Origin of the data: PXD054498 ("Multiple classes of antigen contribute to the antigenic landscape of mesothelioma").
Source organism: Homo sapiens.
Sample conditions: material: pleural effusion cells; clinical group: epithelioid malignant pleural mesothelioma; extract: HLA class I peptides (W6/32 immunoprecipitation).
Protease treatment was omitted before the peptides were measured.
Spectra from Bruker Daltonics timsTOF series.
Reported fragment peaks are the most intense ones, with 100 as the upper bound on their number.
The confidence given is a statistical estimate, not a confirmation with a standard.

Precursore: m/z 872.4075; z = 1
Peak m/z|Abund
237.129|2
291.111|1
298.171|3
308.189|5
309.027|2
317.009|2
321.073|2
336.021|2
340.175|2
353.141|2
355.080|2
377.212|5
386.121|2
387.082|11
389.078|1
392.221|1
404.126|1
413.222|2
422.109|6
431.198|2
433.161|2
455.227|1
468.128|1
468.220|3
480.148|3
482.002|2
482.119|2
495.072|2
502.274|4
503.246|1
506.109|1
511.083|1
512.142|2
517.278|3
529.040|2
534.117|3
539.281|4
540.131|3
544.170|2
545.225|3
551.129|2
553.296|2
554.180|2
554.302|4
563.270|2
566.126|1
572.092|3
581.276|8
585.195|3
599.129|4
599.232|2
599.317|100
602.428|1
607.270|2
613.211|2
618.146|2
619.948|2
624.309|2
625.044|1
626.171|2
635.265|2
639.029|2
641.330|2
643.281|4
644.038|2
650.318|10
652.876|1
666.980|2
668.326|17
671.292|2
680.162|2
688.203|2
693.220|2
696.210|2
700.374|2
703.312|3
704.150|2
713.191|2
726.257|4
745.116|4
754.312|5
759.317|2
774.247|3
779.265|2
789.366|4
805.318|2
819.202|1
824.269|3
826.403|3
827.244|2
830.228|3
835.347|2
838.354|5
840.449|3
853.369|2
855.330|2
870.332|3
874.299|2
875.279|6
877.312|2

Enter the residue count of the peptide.
8 residues long.

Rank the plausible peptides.
DGTPPLSW
Reliability: 0.99

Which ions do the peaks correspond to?
b4-H2O at 353.14, b5 at 468.22, y4 at 502.27, a6 at 553.30, b6-H2O at 563.27, b6 at 581.28, y5 at 599.32, b7-H2O at 650.32, b7 at 668.33, y6 at 700.37

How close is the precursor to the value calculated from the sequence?
The computed m/z is 872.4149; the error is therefore -8.4 ppm.

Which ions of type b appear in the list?
b5, b6 and b7.